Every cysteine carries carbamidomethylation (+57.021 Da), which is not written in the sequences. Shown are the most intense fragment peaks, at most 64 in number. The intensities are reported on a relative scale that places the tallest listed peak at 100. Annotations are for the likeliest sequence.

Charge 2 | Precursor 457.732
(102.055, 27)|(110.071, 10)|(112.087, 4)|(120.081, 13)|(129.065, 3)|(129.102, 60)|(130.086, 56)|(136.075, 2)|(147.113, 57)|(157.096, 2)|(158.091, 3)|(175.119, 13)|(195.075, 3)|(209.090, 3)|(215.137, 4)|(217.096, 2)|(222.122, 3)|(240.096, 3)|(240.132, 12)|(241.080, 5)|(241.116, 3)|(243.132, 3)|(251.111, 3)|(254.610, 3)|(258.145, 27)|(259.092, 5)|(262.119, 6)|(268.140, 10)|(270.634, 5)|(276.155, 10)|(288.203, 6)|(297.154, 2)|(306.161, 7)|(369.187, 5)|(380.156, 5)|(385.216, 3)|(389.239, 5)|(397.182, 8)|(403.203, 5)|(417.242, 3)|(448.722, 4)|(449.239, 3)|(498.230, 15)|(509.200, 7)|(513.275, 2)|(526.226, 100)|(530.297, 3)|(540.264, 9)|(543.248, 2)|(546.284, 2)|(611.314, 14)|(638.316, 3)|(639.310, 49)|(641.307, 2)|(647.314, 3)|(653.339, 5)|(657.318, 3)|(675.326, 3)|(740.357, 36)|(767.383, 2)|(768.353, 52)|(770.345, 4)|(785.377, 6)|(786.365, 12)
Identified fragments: 526.23: b4; 129.10: y1-H2O; 147.11: y1; 130.09: y1-NH3; 768.35: b6; 639.31: b5; 740.36: a6; 258.15: y2-H2O; 102.06: immonium E; 498.23: a4; 611.31: a5; 268.14: b2; 276.16: y2; 397.18: b3; 509.20: b4-NH3; 389.24: y3; 369.19: a3; 259.09: EE internal; 380.16: b3-NH3; 241.08: EE-H2O internal; 112.09: immonium R-NH3; 448.72: parent-H2O^2+; 215.14: EL-CO internal; 243.13: EL internal; 251.11: b2-NH3; 254.61: b4-H2O^2+
Best candidate: [Gln->pyro-Glu]-QREELEK
Probability correct: 0.99
Not ruled out: n/a
Bonds covered: 5 of 6
Stretches of unproven order: Q1-R2

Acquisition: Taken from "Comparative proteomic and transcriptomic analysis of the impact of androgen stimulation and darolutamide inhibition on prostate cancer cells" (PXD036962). The sample originates from Homo sapiens. Sample conditions: strain: VCaP; material: prostate cancer cell line. The digestion used trypsin. MS/MS on Q Exactive Plus, fragmentation by HCD.